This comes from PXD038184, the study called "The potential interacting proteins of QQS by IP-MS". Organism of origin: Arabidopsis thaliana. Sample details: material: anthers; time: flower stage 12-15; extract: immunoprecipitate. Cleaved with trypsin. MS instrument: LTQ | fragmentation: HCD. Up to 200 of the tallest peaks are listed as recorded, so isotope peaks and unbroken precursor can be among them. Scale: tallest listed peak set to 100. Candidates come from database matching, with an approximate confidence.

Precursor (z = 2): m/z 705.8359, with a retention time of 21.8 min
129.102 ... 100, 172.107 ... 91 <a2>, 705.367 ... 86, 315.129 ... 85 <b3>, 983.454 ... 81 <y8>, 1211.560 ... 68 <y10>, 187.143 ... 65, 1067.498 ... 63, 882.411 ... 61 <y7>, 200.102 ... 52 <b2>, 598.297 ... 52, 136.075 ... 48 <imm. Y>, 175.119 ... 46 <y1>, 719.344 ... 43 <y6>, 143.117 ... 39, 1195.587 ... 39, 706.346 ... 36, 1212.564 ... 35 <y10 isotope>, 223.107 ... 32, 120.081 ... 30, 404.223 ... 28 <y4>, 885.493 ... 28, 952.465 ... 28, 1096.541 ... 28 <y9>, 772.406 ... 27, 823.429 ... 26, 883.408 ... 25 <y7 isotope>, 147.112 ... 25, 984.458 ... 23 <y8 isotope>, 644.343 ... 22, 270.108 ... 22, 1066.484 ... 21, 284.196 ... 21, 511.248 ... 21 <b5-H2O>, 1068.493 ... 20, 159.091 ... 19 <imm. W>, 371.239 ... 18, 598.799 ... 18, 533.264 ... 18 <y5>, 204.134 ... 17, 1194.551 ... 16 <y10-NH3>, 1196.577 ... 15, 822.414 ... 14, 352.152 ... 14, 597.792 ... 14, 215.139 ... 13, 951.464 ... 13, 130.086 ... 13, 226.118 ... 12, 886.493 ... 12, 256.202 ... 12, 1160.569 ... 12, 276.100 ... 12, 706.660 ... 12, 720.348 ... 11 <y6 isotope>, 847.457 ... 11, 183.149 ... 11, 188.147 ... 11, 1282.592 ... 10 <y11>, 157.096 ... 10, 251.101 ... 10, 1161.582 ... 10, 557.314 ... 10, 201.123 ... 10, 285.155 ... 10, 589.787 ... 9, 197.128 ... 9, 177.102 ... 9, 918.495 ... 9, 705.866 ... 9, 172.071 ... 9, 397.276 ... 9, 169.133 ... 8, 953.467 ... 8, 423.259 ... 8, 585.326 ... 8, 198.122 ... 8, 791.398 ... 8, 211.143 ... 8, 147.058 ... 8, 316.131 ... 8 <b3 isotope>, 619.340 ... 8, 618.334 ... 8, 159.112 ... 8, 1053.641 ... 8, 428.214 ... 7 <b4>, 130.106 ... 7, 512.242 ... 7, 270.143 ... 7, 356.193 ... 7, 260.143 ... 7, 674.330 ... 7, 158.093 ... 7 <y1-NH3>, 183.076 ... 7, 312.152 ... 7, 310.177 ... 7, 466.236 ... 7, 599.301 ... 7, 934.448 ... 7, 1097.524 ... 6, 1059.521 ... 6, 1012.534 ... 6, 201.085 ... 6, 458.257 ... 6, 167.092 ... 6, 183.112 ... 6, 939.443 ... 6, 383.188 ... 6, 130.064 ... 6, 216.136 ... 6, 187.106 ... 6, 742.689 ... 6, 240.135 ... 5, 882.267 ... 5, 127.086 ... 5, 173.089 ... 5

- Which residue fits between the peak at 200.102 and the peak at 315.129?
  A residue mass of 115.027, that of aspartate (D), matches the observed gap of 115.027.

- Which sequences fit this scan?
  * (cam)-AADLTYWESAAR (good)

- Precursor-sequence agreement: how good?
  Using the theoretical m/z of 705.8360, one obtains an error of -0.2 ppm.

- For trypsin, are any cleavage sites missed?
  No.

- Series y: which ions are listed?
  y1, y4, y5, y6, y7, y8, y9, y10 and y11.

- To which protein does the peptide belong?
  UDP-glucose 6-dehydrogenase 1 (UGD1, Q9FZE1), residues 100 to 111 (other genes whose proteins hold it: 4).